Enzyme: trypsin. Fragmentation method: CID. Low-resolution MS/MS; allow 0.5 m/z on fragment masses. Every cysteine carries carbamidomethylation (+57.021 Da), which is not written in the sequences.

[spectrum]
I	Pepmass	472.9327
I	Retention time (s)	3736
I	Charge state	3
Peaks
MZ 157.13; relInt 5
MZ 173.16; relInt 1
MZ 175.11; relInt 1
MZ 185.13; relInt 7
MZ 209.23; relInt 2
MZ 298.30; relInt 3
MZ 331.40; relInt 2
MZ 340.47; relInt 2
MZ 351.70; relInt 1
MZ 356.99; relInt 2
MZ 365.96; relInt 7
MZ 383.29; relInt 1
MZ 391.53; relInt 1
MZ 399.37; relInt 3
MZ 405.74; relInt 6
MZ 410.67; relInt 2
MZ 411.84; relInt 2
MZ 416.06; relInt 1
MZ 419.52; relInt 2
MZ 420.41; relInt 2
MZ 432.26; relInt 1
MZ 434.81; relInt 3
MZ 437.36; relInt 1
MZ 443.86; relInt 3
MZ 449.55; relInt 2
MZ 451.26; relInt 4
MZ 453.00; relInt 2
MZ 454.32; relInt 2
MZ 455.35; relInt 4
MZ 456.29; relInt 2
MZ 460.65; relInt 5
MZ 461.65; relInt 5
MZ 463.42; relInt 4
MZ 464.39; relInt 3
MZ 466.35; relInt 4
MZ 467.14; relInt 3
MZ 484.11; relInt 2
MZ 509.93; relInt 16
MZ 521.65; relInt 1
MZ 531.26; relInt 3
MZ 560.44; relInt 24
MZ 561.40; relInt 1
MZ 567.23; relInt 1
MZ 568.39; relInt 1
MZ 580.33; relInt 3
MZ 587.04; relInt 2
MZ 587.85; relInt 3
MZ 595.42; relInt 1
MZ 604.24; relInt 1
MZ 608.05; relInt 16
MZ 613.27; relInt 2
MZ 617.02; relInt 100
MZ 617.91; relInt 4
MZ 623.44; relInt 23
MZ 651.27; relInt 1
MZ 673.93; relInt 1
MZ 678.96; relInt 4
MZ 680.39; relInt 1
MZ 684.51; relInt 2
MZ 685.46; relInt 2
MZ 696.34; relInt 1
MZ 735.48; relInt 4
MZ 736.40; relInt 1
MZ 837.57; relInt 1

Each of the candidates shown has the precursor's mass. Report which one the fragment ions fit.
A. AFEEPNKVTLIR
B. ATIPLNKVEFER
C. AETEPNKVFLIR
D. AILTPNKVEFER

The answer is D.

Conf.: confident, 99%
Fragment matches:
* 451.26 = y3
* 580.33 = y4
* 509.93 = y8++
* 560.44 = y9++
* 617.02 = y10++
* 185.13 = b2
* 298.30 = b3
* 399.37 = b4
* 419.52 = b8++
* 608.05 = y10-H2O++